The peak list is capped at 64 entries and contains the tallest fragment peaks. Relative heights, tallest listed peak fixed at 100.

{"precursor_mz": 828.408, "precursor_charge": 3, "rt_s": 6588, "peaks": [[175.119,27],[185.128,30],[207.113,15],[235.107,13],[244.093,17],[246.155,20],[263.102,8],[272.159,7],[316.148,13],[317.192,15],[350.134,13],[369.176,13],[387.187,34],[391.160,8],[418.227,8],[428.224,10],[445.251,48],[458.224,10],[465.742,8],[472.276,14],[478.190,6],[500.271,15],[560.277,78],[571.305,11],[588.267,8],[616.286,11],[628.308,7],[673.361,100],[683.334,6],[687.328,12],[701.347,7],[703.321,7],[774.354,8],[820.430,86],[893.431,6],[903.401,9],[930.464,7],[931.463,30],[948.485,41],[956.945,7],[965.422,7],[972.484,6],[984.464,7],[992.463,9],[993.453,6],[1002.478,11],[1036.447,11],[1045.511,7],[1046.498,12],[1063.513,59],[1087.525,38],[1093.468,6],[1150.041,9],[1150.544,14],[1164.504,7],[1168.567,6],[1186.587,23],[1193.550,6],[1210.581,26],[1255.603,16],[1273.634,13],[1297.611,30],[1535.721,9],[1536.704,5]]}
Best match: ALSDIAGKESDVSFDQFLDQAAR [0.99]
Calculated mass: 2482.1976 Da | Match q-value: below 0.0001 | From protein: 5'-methylthioadenosine/S-adenosylhomocysteine nucleosidase (mtnN, A0ABM5LZJ8) | Location: 195-217 | Precursor neutral mass: 2482.202 Da
Interpreted peaks:
ion	m/z
y1	175.119
y2	246.155
y3	317.192
y4	445.251
y5	560.277
y6	673.361
y7	820.430
y8	948.485
y9	1063.513
y10	1210.581
y11	1297.611
y17^2	956.945
y18^2	992.463
y21^2	1150.041
b2	185.128
b3	272.159
b4	387.187
b5	500.271
b6	571.305
b11	1087.525
b12	1186.587
b13	1273.634
b15	1535.721
y4-NH3	428.224
y8-NH3	931.463
y8-H2O^2	465.742
y9-H2O	1045.511
y10-NH3	1193.550
b4-H2O	369.176
b12-H2O	1168.567
b13-H2O	1255.603
b13-H2O^2	628.308
a5	472.276
internal SF-CO	207.113
internal SF	235.107
internal DQ	244.093
internal FD	263.102
internal LSD	316.148
internal SFD	350.134
internal FDQ	391.160
internal SFDQ	478.190
y21^2 M+1	1150.544

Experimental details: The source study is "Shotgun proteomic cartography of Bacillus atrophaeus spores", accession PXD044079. The analysed material came from Bacillus atrophaeus ATCC 9372. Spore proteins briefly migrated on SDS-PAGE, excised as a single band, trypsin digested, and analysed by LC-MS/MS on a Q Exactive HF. Sample details: strain: ATCC 9372; material: spores; extract: SDS-PAGE single band, trypsin digest. Proteolysis: trypsin. Spectra were acquired on Q Exactive HF.